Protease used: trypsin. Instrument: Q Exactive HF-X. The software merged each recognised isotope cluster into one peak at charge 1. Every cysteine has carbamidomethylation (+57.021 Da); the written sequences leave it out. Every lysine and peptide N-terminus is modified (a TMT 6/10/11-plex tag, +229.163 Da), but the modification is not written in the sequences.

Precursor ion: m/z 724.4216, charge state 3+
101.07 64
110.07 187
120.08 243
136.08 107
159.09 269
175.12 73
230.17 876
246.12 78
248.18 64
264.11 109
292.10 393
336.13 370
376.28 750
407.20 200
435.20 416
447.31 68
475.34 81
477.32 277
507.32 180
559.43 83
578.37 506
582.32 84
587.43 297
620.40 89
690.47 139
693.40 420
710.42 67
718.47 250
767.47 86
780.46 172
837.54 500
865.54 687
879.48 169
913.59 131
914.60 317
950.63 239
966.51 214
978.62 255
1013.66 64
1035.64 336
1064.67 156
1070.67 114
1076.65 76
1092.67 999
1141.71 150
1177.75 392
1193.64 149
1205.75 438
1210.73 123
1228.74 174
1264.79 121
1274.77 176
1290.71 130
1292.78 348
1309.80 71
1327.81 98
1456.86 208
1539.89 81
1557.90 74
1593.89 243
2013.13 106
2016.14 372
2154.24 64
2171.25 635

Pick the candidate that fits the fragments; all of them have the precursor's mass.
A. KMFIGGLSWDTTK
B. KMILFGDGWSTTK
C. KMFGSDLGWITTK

Selected: A, KMFIGGLSWDTTK. Count of matched b and y ions: 16 for A, 6 for B and 7 for C.

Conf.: 99%
Fragment assignments: 120.08 is immonium F; 159.09 is immonium W; 230.17 is intact tag; 376.28 is y1; 477.32 is y2; 559.43 is a1; 578.37 is y3; 587.43 is b1; 690.47 is a2; 693.40 is y4; 718.47 is b2; 837.54 is a3; 865.54 is b3; 879.48 is y5; 950.63 is a4; 966.51 is y6; 978.62 is b4; 1035.64 is b5; 1064.67 is a6; 1092.67 is b6; 1177.75 is a7; 1193.64 is y9; 1205.75 is b7; 1264.79 is a8; 1274.77 is b8-18; 1292.78 is b8; 1593.89 is b10; 2171.25 is parent